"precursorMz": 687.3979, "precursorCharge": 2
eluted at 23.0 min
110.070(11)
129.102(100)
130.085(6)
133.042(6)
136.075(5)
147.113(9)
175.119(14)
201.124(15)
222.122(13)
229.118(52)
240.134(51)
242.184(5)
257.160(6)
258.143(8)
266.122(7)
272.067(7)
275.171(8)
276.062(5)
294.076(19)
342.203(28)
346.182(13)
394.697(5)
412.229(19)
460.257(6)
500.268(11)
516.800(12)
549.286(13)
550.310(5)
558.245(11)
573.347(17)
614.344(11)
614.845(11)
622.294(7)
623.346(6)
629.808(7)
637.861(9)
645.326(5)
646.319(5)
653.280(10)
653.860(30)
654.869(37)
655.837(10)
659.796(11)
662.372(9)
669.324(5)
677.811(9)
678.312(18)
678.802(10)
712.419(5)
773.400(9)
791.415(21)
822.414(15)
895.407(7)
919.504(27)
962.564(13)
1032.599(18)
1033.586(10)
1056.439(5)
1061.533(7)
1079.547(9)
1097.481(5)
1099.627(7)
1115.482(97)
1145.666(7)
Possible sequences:
* VEILKELHHQK (confidence 99%)
Elemental formula: C62H104N18O17 | Calculated monoisotopic mass: 1372.7827 Da | Mass error: -1.0 ppm | Share of listed intensity explained: 48% | Neutral mass: 1372.781 Da | Residues whose order the peaks leave open: none
Peak annotations:
110.070(11) immonium H
129.102(100) y1-H2O
130.085(6) y1-NH3
133.042(6) unknown
136.075(5) unknown
147.113(9) y1
175.119(14) unknown
201.124(15) a2
222.122(13) unknown
229.118(52) b2
240.134(51) unknown
242.184(5) unknown
257.160(6) y2-H2O
258.143(8) y2-NH3
266.122(7) unknown
272.067(7) unknown
275.171(8) y2
276.062(5) unknown
294.076(19) unknown
342.203(28) b3
346.182(13) unknown
394.697(5) unknown
412.229(19) y3
460.257(6) y7++
500.268(11) unknown
516.800(12) y8++
549.286(13) y4
550.310(5) b9++
558.245(11) unknown
573.347(17) y9++
614.344(11) b10++
614.845(11) b10++ M+1
622.294(7) unknown
623.346(6) unknown
629.808(7) unknown
637.861(9) y10++
645.326(5) unknown
646.319(5) unknown
653.280(10) unknown
653.860(30) unknown
654.869(37) unknown
655.837(10) unknown
659.796(11) unknown
662.372(9) y5
669.324(5) unknown
677.811(9) unknown
678.312(18) unknown
678.802(10) unknown
712.419(5) b6
773.400(9) y6-H2O
791.415(21) y6
822.414(15) unknown
895.407(7) unknown
919.504(27) y7
962.564(13) b8
1032.599(18) y8
1033.586(10) unknown
1056.439(5) unknown
1061.533(7) unknown
1079.547(9) unknown
1097.481(5) unknown
1099.627(7) b9
1115.482(97) unknown
1145.666(7) y9

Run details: The sample: run type: standard. The spectra were recorded with HCD fragmentation. These are synthetic peptides, not a digest.